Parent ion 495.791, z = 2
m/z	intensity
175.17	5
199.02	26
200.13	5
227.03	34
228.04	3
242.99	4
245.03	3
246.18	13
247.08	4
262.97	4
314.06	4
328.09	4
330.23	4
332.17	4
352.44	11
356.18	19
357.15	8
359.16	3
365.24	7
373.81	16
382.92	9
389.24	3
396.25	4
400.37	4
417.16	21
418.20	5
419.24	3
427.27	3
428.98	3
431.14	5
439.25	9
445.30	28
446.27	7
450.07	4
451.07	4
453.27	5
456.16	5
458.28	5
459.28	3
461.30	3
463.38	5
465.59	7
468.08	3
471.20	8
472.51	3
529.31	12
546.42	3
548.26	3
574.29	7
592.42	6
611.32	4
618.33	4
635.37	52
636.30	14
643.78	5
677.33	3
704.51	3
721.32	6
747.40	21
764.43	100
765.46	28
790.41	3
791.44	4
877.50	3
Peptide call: LLEFAK[+43.0058]AR (prob. 55%) or anything else (prob. 45%)
Neutral mass: 989.567 Da
Fragment matches:
764.43,y6
635.37,y5
227.03,b2
765.46,y6 isotope
199.02,a2
417.16,y3
747.40,y6-NH3
356.18,b3
636.30,y5 isotope
246.18,y2
382.92,y6^2+
439.25,y7^2+
471.20,y4-NH3
574.29,b5
175.17,y1
418.20,y3 isotope
618.33,y5-NH3
877.50,y7

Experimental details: Species in the dataset: Triticum aestivum and [Pennisetum] glaucum subsp. monodii. The sample: extract: total protein, SDS-PAGE pre-fractionated, in-gel tryptic digest. Protease: trypsin. The fragmentation method was CID, and the measurements were made on LTQ Orbitrap Elite. Fragments were measured at unit resolution, so match them within 0.5 m/z.